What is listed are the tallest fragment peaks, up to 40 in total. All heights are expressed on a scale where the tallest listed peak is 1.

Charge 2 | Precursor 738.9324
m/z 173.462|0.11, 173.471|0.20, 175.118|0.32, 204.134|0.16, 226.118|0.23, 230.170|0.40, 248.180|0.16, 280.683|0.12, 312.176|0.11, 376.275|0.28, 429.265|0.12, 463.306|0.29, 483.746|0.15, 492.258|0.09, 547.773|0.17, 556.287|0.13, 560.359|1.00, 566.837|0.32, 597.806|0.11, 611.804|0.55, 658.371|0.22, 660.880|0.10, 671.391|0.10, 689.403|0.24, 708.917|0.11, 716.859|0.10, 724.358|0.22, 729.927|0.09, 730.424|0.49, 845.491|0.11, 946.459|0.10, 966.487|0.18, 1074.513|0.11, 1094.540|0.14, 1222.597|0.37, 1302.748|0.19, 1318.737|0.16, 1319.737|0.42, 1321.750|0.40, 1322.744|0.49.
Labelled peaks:
- 175.118: y1
- 566.837: y8++
- 1302.748: b8
- 729.927: parent-H2O++
- 730.424: parent-NH3++
- 230.170: intact tag
Possible sequences:
- [TMT6plex]-DK[TMT6plex]VIMGAER - probable, 90%
Elemental formula: C58[13C]8H115N15[15N]2O18S
Theoretical neutral mass: 1475.8536 Da
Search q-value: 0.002
From protein: AAA+ ATPase domain-containing protein (CTHT_0001590, G0RZ38)
Residues: 593-601
Measured neutral mass: 1475.850 Da
Residues whose order the peaks leave open: K2-E8

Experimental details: Sample origin: Thermochaetoides thermophila. The sample: strain: CGMCC 3.17990; material: mycelium; medium: CCM medium; time: 3 days growth; temperature: 30, 50 and 55 °C mixed in one TMT set; fraction: 4. Enzyme used for proteolysis: trypsin. The spectra come from Q Exactive Plus, and fragmentation was by HCD.